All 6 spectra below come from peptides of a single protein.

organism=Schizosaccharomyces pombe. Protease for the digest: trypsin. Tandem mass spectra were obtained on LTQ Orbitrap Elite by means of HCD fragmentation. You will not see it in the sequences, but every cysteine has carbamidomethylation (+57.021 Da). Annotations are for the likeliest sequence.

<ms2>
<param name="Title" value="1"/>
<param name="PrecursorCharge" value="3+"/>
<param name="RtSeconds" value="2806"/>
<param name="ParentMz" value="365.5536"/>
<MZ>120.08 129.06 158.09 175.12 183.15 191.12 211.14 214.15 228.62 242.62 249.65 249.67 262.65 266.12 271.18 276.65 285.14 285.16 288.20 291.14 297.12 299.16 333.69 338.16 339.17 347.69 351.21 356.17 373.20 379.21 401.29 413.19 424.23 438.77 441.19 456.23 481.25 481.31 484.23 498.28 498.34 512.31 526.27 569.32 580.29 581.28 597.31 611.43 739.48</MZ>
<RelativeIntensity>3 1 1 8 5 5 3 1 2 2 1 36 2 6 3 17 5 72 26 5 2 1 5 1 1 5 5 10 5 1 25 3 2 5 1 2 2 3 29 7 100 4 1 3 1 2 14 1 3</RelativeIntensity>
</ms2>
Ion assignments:
175.12: y(1)
288.20: y(2)
401.29: y(3)
498.34: y(4)
249.67: y(4)^2
611.43: y(5)
739.48: y(6)
438.77: y(7)^2
512.31: y(8)^2
356.17: b(3)
484.23: b(4)
242.62: b(4)^2
597.31: b(5)
299.16: b(5)^2
347.69: b(6)^2
158.09: y(1)-17
271.18: y(2)-17
481.31: y(4)-17
338.16: b(3)-18
580.29: b(5)-17
339.17: b(6)-17^2
191.12: a(2)
456.23: a(4)
569.32: a(5)
183.15: IP-28 internal
211.14: IP internal
266.12: HQ internal
285.14: FH internal
379.21: HQI internal
413.19: FHQ internal
526.27: FHQI internal
120.08: Imm-F
What it could be:
#1 AFHQIPILR - 99%

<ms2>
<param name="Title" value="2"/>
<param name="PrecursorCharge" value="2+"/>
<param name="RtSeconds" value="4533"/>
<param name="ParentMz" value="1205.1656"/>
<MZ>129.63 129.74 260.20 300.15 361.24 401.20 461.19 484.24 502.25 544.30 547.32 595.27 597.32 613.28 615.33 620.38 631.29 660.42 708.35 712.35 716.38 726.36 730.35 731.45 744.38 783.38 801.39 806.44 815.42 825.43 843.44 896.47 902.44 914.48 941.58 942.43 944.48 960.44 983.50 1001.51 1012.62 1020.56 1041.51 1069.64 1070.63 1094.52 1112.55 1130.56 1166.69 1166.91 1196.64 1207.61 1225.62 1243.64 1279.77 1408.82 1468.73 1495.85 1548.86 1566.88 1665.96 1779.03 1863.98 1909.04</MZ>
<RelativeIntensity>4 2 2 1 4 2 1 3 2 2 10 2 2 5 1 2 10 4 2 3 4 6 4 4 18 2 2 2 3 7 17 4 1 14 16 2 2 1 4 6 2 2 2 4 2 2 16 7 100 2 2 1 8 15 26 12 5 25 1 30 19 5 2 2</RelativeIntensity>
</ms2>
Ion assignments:
260.20: y(2)
361.24: y(3)
547.32: y(4)
731.45: y(6)
941.58: y(8)
1012.62: y(9)
1069.64: y(10)
1166.69: y(11)
1279.77: y(12)
1408.82: y(13)
1495.85: y(14)
1566.88: y(15)
1665.96: y(16)
1779.03: y(17)
300.15: b(3)
401.20: b(4)
502.25: b(5)
631.29: b(6)
744.38: b(7)
843.44: b(8)
914.48: b(9)
1001.51: b(10)
1130.56: b(11)
1243.64: b(12)
484.24: b(5)-18
613.28: b(6)-18
726.36: b(7)-18
825.43: b(8)-18
896.47: b(9)-18
983.50: b(10)-18
1112.55: b(11)-18
1225.62: b(12)-18
461.19: ETTE internal
What it could be:
#1 GLETTEIVASELPGAPIAIWTLK - 99%

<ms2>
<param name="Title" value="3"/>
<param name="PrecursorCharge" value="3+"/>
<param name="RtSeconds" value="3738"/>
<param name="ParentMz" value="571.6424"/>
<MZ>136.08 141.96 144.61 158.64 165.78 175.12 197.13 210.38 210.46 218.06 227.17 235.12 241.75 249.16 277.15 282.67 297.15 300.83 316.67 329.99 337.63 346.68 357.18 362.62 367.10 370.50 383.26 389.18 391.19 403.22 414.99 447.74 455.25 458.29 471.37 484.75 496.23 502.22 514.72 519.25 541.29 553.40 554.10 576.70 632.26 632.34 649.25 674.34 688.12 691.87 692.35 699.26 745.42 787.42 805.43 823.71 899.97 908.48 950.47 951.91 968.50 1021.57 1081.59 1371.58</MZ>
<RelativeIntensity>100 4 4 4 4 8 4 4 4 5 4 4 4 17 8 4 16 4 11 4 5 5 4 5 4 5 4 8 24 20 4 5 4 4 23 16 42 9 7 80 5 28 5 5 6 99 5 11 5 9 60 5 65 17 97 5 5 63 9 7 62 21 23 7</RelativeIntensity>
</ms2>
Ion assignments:
175.12: y(1)
391.19: y(3)
519.25: y(4)
632.34: y(5)
316.67: y(5)^2
745.42: y(6)
908.48: y(7)
1021.57: y(8)
235.12: b(2)
496.23: b(4)
297.15: b(5)^2
692.35: b(6)
346.68: b(6)^2
805.43: b(7)
403.22: b(7)^2
968.50: b(8)
484.75: b(8)^2
1081.59: b(9)
541.29: b(9)^2
502.22: y(4)-17
674.34: b(6)-18
787.42: b(7)-18
197.13: PV internal
227.17: IL internal
249.16: LY-28 internal
277.15: LY internal
136.08: Imm-Y
What it could be:
#1 HPNFPVLYILQSER - 99%

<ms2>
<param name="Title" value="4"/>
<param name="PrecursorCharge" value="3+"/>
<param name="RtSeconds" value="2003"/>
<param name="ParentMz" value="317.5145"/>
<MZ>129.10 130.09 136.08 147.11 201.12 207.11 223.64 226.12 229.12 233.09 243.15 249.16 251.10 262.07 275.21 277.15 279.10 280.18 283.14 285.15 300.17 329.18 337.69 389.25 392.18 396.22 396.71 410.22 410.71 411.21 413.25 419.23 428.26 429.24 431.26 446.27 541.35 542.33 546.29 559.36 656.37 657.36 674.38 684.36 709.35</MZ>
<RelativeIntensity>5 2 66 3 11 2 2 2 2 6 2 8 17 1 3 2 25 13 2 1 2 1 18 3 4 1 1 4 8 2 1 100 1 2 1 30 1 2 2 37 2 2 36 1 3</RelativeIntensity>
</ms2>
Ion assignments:
147.11: y(1)
275.21: y(2)
389.25: y(3)
446.27: y(4)
223.64: y(4)^2
559.36: y(5)
280.18: y(5)^2
674.38: y(6)
337.69: y(6)^2
419.23: y(7)^2
277.15: b(2)
392.18: b(3)
129.10: y(1)-18
130.09: y(1)-17
428.26: y(4)-18
429.24: y(4)-17
542.33: y(5)-17
656.37: y(6)-18
657.36: y(6)-17
329.18: y(6)-17^2
410.22: y(7)-18^2
410.71: y(7)-17^2
249.16: a(2)
201.12: DL-28 internal
229.12: DL internal
243.15: NK internal
251.10: YD-28 internal
279.10: YD internal
300.17: GNK internal
413.25: LGNK internal
136.08: Imm-Y
What it could be:
#1 IYDLGNKK - 99%

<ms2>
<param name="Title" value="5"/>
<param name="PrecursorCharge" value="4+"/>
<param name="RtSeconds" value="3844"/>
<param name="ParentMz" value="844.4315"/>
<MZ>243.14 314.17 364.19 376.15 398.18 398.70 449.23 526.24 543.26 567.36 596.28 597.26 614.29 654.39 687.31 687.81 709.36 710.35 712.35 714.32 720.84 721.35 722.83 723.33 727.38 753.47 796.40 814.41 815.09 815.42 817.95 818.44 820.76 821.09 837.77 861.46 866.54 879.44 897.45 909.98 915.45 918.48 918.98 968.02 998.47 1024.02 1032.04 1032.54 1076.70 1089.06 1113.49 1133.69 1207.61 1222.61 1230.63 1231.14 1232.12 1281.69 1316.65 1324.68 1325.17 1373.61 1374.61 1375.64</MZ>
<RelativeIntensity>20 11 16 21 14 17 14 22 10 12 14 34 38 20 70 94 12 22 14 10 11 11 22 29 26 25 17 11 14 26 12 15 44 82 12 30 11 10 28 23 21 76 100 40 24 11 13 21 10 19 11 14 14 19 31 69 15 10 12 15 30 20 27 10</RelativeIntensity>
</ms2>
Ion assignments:
567.36: y(5)
654.39: y(6)
753.47: y(7)
866.54: y(8)
1133.69: y(11)
817.95: y(16)^2
861.46: y(17)^2
918.48: y(18)^2
968.02: y(19)^2
1032.04: y(20)^2
1089.06: y(21)^2
1230.63: y(23)^2
820.76: y(23)^3
1324.68: y(25)^2
543.26: b(6)
614.29: b(7)
727.38: b(8)
814.41: b(9)
915.45: b(10)
909.98: y(18)-17^2
596.28: b(7)-18
597.26: b(7)-17
709.36: b(8)-18
710.35: b(8)-17
796.40: b(9)-18
897.45: b(10)-18
398.18: PWN internal
526.24: PWNQ internal
818.44: y(16)^2 13C
821.09: y(23)^3 13C
918.98: y(18)^2 13C
1032.54: y(20)^2 13C
1231.14: y(23)^2 13C
1325.17: y(25)^2 13C
What it could be:
#1 QAASANAISTPWNQVNSNSANDGPLIVSAVLHK - 99%

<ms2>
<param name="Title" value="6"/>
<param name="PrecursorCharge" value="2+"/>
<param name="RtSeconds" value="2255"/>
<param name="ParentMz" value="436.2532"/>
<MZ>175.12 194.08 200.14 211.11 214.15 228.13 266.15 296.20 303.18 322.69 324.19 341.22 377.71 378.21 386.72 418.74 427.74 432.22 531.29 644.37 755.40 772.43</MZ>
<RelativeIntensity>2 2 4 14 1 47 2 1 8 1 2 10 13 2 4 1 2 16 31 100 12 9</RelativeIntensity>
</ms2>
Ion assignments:
175.12: y(1)
303.18: y(3)
432.22: y(4)
531.29: y(5)
266.15: y(5)^2
644.37: y(6)
322.69: y(6)^2
772.43: y(7)
386.72: y(7)^2
228.13: b(2)
341.22: b(3)
755.40: y(7)-17
377.71: y(7)-18^2
378.21: y(7)-17^2
211.11: b(2)-17
324.19: b(3)-17
200.14: a(2)
427.74: precursor-17^2
What it could be:
#1 VQLVEGAR - 99%

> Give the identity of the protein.
Pre-mRNA-splicing factor prp12 (prp12, Q9UTT2).

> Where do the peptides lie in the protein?
AFHQIPILR (270-278), QAASANAISTPWNQVNSNSANDGPLIVSAVLHK (280-312), GLETTEIVASELPGAPIAIWTLK (466-488), HPNFPVLYILQSER (809-822), IYDLGNKK (959-966), VQLVEGAR (1097-1104).

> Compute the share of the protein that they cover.
Of the 1206 residues in the protein, the peptides cover 95, or 8%.